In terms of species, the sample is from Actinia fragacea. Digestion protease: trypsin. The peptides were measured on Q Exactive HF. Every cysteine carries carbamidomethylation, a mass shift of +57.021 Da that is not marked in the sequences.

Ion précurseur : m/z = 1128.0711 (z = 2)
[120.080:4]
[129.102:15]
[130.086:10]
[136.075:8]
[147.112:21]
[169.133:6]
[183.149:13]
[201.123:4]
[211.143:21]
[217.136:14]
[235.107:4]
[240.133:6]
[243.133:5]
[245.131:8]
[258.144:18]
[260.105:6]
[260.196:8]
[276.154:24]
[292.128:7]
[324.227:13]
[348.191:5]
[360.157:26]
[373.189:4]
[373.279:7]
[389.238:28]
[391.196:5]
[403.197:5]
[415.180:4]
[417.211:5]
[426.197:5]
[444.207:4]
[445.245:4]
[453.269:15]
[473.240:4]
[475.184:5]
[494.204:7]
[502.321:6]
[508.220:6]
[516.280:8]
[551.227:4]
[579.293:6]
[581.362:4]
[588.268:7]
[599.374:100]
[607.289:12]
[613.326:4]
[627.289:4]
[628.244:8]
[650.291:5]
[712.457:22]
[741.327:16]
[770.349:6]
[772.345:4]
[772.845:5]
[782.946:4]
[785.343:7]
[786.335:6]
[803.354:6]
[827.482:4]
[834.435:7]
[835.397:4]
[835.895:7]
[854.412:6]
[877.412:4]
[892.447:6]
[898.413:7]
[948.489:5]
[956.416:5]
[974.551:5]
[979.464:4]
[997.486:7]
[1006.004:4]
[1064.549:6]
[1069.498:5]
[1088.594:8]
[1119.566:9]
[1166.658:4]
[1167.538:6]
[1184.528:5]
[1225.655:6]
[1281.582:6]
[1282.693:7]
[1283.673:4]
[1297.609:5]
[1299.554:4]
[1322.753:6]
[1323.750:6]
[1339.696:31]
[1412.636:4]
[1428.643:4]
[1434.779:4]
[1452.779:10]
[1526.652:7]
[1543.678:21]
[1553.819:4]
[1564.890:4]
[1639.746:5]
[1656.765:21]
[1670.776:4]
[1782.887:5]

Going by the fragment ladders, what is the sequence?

Neutral precursor mass: 2254.128 Da, from m/z 1128.0711 at charge 2+.

y series, reading in from the C-terminus, initial value water plus a proton (19.018):
y1 147.112: +128.094 = K
y2 276.154: +129.042 = E
y3 389.238: +113.084 = L/I
y4 502.321: +113.083 = L/I
y5 599.374: +97.053 = P
y6 712.457: +113.083 = L/I
y7 827.482: +115.025 = D
y8 974.551: +147.069 = F
y9 1088.594: +114.043 = N
y10 1225.655: +137.061 = H
y(n) 1339.696: +114.041 = tentatively N, or G + G
y(n) 1452.779: +113.083 = L/I
y(n) 1553.819: +101.040 = T
y(n) 1782.887: +229.068 = a gap consistent with D + N
Beyond the last y ion, up to the whole peptide (MH+): 472.25 = a gap that this step does not resolve

From the N-terminus, the b series, with one proton (1.007) as its origin:
b2 245.131: +244.124 = a gap consistent with F + P, or L/I + M
b3 360.157: +115.026 = D
b4 473.240: +113.083 = L/I
b5 588.268: +115.028 = D
b7 803.354: +215.086 = a gap consistent with N + T, or Q + S
b(n) 1167.538: +364.184 = a gap that this step does not resolve
b(n) 1281.582: +114.044 = N
b(n) 1428.643: +147.061 = F
b(n) 1543.678: +115.035 = D
b(n) 1656.765: +113.087 = L/I

Joining the ladders at b 588.268 and y 1553.819: 114.06 = N

Sequence with mass gaps: {244.124}DLDNTL{114.041}HNFDLPLLEK. L = Leu or Ile.

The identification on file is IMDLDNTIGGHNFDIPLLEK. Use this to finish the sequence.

244.124 Da is IM, whose residues add up to 244.125.
114.041 Da is GG, whose residues add up to 114.043.
The whole peptide comes to 2254.130 Da, against 2254.128 measured.

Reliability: confident
Fragment ions:
120.08,imm F
129.10,y1-H2O
130.09,y1-NH3
147.11,y1
183.15,internal IP-CO
211.14,internal IP
217.14,a2
243.13,internal LE
245.13,b2
258.14,y2-H2O
276.15,y2
324.23,internal IPL
360.16,b3
389.24,y3
444.21,internal LDNT
445.25,a4
453.27,internal PLLE
473.24,b4
475.18,internal MDLD
502.32,y4
581.36,y5-H2O
588.27,b5
599.37,y5
613.33,y10²⁺
712.46,y6
772.35,b14²⁺
772.85,b14²⁺+i
785.34,b7-H2O
786.34,b7-NH3
803.35,b7
827.48,y7
834.44,y15²⁺
877.41,b16²⁺
948.49,y17²⁺
974.55,y8
997.49,y18-NH3²⁺
1006.00,y18²⁺
1088.59,y9
1119.57,p-NH3²⁺
1167.54,b11
1225.66,y10
1281.58,b12
1339.70,y12
1428.64,b13
1434.78,y13-H2O
1452.78,y13
1526.65,b14-NH3
1543.68,b14
1553.82,y14
1639.75,b15-NH3
1656.77,b15
1782.89,y16